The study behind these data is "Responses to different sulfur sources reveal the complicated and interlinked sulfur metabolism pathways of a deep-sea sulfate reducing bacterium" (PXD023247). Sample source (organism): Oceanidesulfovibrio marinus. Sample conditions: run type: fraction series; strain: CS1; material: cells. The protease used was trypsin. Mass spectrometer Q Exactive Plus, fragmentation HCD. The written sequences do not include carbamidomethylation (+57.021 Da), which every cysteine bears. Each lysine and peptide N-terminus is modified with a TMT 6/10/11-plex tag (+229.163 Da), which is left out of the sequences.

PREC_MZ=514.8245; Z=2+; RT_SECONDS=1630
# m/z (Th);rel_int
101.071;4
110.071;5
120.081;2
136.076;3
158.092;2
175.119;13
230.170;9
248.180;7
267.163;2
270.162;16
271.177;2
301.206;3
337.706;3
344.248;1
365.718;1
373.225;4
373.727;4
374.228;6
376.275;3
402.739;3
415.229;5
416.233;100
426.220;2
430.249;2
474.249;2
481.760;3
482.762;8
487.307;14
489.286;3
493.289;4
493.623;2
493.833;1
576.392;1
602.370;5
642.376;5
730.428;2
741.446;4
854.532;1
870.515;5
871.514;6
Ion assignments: y1-NH3 158.092 | y1 175.119 | intact tag 230.170 | y2-NH3 271.177 | b6 642.376 | b7 741.446 | b8 854.532
Ranked matches: {"GGAGLGVLR": "90%"}
PTMs: only the fixed ones
Elemental formula: C42[13C]4H82N13[15N]O12
Precursor mass error: +0.3 ppm
Matched intensity: 14%
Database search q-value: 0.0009
Precursor neutral mass: 1027.634 Da
Order not fixed by the main ion series: G1-G6